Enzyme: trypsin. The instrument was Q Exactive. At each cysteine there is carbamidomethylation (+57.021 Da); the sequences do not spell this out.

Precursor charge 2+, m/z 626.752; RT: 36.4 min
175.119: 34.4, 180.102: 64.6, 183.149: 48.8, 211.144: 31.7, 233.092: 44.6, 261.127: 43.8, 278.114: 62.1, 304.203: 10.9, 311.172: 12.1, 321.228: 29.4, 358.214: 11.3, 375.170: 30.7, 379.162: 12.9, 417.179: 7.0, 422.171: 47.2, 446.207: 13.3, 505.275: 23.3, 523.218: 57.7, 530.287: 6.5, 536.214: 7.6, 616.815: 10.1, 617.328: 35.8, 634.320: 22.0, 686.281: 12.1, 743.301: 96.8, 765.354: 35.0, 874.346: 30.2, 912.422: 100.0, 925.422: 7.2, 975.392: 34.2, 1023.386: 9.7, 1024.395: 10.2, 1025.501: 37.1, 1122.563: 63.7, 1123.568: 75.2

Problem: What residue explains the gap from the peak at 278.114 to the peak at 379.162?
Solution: Subtraction gives 101.048, which matches the residue mass of threonine (T) (101.048).

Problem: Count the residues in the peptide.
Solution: 10 residues.

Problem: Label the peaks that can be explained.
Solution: {"422.171": "y3", "523.218": "y4", "686.281": "y5", "743.301": "y6", "874.346": "y7", "975.392": "y8", "278.114": "b2", "379.162": "b3", "536.214": "y9-H2O++"}

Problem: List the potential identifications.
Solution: YNTMGYTCDK - 99%
Likely also present: KPIFMETTQR [z=2] - y1 175.119, y4 505.275, y5 634.320, y6 765.354, y7 912.422, y9 1122.563